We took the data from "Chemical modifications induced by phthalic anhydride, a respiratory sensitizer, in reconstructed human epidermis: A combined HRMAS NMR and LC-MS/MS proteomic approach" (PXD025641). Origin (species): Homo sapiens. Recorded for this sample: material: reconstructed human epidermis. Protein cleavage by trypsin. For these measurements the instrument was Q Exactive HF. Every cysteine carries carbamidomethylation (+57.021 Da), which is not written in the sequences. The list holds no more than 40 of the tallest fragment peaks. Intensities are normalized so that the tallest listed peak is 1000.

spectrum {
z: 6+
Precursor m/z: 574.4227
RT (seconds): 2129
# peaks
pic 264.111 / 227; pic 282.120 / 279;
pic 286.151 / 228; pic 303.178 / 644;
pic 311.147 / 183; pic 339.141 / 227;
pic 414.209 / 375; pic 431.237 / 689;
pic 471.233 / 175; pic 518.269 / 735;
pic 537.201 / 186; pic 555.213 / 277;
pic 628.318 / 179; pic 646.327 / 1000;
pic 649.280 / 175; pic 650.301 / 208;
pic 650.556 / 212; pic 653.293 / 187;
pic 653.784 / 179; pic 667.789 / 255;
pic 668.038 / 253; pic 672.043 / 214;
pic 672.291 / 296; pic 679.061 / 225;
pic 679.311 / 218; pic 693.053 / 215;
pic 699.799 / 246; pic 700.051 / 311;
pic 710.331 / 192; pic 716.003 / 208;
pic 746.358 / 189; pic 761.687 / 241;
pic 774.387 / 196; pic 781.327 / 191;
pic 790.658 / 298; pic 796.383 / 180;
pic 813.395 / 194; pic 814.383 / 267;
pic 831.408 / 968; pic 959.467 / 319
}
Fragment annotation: 264.111 (SGH-H2O internal); 282.120 (SGH internal); 286.151 (y2-NH3); 303.178 (y2); 311.147 (a4); 339.141 (b4); 414.209 (y3-NH3); 431.237 (y3); 471.233 (y9-H2O(2+)); 518.269 (y4); 537.201 (b6-H2O); 555.213 (b6); 628.318 (y6-H2O); 646.327 (y6); 716.003 (y20(3+)); 761.687 (y21(3+)); 774.387 (y7); 790.658 (b23(3+)); 796.383 (y15(2+)); 813.395 (y8-H2O); 814.383 (y8-NH3); 831.408 (y8); 959.467 (y9)
Top candidate: GSGHSESSDSEVHSWGSHTHSGHIQGQAGSQQR
How sure: probable, 90%
PTMs: none | Elemental formula: C138H205N51O54 | Share of listed intensity explained: 69% | Backbone bonds with an ion: 13 of 32 | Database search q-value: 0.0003 | Source protein: Filaggrin-2 (FLG2, Q5D862) | Taxon: Homo sapiens | Measured neutral mass: 3440.493 Da